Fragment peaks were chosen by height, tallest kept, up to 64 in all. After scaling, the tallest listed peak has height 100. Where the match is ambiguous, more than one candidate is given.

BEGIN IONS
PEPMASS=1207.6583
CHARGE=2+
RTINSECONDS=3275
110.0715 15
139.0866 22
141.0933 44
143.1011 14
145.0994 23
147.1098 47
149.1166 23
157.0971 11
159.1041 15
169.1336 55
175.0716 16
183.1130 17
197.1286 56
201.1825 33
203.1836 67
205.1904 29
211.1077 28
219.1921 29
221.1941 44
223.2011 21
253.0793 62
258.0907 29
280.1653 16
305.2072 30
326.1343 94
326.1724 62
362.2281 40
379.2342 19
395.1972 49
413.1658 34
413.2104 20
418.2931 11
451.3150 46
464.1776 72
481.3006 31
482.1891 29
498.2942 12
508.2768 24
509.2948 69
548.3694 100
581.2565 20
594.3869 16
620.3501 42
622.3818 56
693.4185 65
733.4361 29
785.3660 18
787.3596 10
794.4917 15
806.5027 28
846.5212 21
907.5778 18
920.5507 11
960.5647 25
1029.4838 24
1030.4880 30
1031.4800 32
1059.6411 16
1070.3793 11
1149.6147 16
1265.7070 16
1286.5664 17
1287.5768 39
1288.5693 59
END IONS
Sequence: (+304.21)-GFLAINNDGWDLK(+304.21)ETL (99%)
Modified residues: an iTRAQ 8-plex tag on the N-terminus and an iTRAQ 8-plex tag on K13; Chemical formula: C96[13C]14H172N26[15N]2O32; Intensity explained: 18%; Bond coverage: 9 of 15
Assignments: {"794.4917": "y4", "907.5778": "y5 +L", "1265.7070": "y8 +GWD", "362.2281": "b1 +(+304.21)-G", "509.2948": "b2 +F", "622.3818": "b3 +L", "693.4185": "b4 +A", "806.5027": "b5 +I", "920.5507": "b6 +N", "1149.6147": "b8 +ND", "481.3006": "a2", "594.3869": "a3"}

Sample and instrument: The sample under study is from Penaeus vannamei. Conditions of this sample: material: hepatopancreas; treatment: white spot syndrome virus infection; time: 12 h post infection. Protease for the digest: trypsin. Instrument used: Q Exactive HF.